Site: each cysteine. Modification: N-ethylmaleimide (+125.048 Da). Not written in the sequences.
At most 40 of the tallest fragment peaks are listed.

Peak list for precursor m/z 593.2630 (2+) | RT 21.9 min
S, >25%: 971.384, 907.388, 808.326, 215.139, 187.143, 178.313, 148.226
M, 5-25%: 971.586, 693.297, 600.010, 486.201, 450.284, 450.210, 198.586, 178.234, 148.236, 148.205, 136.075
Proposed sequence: TLYDDQQM[Oxidation]R (confident)
Mods: oxidation on M8 | Elemental formula: C48H76N14O19S | Precursor error: -1.5 ppm | Share of listed intensity explained: 62% | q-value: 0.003 | Observed mass: 1184.511 Da | Termini: one end was not made by the enzyme
Matched peaks: 136.075 (immonium Y), 187.143 (a2), 215.139 (b2), 450.210 (y3), 486.201 (y7²⁺), 693.297 (y5), 808.326 (y6), 907.388 (y7-CH4SO), 971.384 (y7)

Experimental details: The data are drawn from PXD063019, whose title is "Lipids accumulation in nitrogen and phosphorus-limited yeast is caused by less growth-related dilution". The study covers Yarrowia lipolytica and Rhodotorula toruloides. Conditions of this sample: strain: IFO0880; material: cells; method: label-free data-dependent acquisition, Orbitrap Fusion Lumos. Enzyme used for proteolysis: trypsin. Fragmentation mode: HCD.